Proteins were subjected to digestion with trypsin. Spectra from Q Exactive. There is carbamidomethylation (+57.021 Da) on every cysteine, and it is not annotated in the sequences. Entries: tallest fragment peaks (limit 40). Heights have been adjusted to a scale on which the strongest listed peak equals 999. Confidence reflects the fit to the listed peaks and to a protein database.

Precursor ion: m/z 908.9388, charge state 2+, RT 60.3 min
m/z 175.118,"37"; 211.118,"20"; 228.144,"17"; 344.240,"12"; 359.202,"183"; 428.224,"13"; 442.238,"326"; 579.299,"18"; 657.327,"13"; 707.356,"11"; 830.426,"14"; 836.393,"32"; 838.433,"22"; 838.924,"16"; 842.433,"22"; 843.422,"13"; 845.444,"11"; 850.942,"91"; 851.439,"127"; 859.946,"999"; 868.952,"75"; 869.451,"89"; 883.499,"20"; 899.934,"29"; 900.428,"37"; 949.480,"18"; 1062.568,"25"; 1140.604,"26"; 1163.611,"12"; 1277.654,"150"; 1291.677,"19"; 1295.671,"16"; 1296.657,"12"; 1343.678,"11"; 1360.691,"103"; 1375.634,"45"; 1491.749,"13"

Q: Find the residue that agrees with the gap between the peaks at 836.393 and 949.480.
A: The separation is 113.087, consistent with leucine or isoleucine (L/I) at residue mass 113.084.

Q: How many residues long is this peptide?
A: 16 residues long.

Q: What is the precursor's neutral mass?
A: First m/z − 1.00728, then × 2: 1815.863 Da.

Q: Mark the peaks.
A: y_1 +R 175.118, y_3 +PS 359.202, y_12 1375.634, b_2 +AR 228.144, b_4 +VD 442.238, b_5 +H 579.299, b_7 +GA 707.356, b_8 +E 836.393, b_9 +I 949.480, b_10 +I 1062.568, b_11 +T 1163.611, b_12 +Q 1291.677, y_4-H3PO4 428.224, y_6-H3PO4 657.327, y_8-H3PO4 883.499, y_11-H3PO4 1140.604, y_12-H3PO4 1277.654, y_14-H3PO4 1491.749, b_2-NH3 211.118, b_13-H3PO4 1360.691, precursor-H3PO4²⁺ 859.946, precursor-H2O²⁺ 899.934, precursor-NH3²⁺ 900.428

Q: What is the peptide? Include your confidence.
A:
#1 ARVDHGAEIITQS(+79.97)PSR, probability 99%

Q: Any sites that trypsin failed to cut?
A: The peptide has 1, after R2.

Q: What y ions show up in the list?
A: y1, y3 and y12.